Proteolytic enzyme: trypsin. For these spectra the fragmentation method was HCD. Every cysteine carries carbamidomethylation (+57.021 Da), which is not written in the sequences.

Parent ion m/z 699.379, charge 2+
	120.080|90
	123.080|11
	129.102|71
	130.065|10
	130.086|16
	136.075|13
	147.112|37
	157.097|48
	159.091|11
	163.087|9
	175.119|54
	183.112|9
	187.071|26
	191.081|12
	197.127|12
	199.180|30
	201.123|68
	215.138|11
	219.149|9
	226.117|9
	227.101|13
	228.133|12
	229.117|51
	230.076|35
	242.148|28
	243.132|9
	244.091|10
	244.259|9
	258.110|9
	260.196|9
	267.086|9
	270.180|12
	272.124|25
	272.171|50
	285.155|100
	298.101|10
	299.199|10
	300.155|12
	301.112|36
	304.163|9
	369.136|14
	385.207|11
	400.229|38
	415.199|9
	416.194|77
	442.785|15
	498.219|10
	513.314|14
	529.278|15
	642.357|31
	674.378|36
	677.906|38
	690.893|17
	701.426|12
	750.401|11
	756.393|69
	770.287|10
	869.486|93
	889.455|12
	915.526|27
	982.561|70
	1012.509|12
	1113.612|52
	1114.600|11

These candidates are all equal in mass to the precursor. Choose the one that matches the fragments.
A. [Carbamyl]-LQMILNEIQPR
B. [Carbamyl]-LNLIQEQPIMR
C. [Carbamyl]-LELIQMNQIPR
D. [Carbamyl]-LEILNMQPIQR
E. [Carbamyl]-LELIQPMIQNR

Candidate A. The b and y ion matches total 13 for A, 2 for B, 4 for C, 3 for D and 2 for E.

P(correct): 99%
Assigned peaks: {"a1": 129.102, "b1": 157.097, "y1": 175.119, "int(EI-CO)": 215.138, "int(QP)": 226.117, "int(LN)": 228.133, "int(IQ)": 242.148, "int(EI)": 243.132, "int(NE)": 244.091, "y2": 272.171, "b2": 285.155, "y3": 400.229, "b3": 416.194, "y4": 513.314, "b4": 529.278, "b5": 642.357, "b6": 756.393, "y7": 869.486, "y8": 982.561, "y9": 1113.612}